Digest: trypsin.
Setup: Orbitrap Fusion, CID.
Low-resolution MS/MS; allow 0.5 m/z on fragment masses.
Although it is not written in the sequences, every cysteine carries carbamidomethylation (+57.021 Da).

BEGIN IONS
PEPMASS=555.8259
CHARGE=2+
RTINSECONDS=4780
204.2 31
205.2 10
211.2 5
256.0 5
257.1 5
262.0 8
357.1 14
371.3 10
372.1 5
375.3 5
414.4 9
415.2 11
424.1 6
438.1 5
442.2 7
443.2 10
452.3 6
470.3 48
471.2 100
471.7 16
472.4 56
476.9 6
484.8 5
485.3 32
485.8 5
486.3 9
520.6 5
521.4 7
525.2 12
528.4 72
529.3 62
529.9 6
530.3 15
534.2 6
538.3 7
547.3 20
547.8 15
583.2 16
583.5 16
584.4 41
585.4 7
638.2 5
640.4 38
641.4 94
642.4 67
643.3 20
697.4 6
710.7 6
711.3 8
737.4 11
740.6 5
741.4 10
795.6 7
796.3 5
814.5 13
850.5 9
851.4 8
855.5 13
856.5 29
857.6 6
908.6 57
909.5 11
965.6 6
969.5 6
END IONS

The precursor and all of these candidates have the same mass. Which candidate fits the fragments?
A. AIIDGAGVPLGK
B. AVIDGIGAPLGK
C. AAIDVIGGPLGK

C. How many b and y ions does each candidate match? 6 for A, 7 for B and 15 for C.

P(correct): 0.99
Fragment annotation: 204.2 y2, 371.3 b4, 414.4 y4, 452.3 b5-H2O, 470.3 b5, 471.2 y5, 485.3 y10²⁺, 528.4 y6, 640.4 b7, 641.4 y7, 697.4 b8, 740.6 y8, 855.5 y9